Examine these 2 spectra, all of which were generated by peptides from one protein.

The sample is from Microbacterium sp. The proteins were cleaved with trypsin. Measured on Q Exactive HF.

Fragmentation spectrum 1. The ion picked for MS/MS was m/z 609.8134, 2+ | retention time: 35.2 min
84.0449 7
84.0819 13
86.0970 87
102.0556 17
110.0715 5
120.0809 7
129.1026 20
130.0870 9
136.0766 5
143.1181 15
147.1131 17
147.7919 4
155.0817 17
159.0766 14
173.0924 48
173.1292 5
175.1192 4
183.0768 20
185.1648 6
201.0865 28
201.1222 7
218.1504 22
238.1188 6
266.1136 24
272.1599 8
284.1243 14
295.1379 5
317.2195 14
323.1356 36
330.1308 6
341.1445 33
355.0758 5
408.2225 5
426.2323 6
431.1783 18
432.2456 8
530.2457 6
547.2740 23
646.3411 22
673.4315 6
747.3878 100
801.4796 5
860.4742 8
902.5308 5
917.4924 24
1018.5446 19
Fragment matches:
147.1131 → y1
218.1504 → y2
317.2195 → y3
432.2456 → y4
547.2740 → y5
646.3411 → y6
747.3878 → y7
860.4742 → y8
917.4924 → y9
1018.5446 → y10
201.0865 → b2
129.1026 → y1-H2O
130.0870 → y1-NH3
201.1222 → y2-NH3
530.2457 → y5-NH3
183.0768 → b2-H2O
284.1243 → b3-H2O
341.1445 → b4-H2O
102.0556 → a1
173.0924 → a2
159.0766 → internal-TG
272.1599 → internal-TGI
330.1308 → internal-VDD
431.1783 → internal-TVDD
84.0449 → imm. E-H2O
84.0819 → imm. K-NH3
86.0970 → imm. L/I
Best match: EATGITVDDVAK (secure)

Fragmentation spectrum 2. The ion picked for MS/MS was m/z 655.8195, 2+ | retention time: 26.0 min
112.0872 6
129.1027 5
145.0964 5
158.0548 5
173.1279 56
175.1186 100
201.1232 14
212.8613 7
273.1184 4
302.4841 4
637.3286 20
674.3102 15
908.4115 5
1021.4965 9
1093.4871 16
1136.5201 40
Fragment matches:
175.1186 → y1
637.3286 → y5
201.1232 → b2
674.3102 → b6
908.4115 → b8
1021.4965 → b9
1136.5201 → b10
273.1184 → y2-NH3
1093.4871 → y9-NH3
173.1279 → a2
112.0872 → imm. R-NH3
Best match: SLSDRDYALDR (secure)

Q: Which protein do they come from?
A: Glycine dehydrogenase (decarboxylating) (gcvP, A0AAJ5SK22, Microbacterium maritypicum).

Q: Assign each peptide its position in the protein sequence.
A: SLSDRDYALDR (515-525), EATGITVDDVAK (849-860).

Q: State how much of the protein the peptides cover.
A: 2% of the sequence (23 out of 985 residues).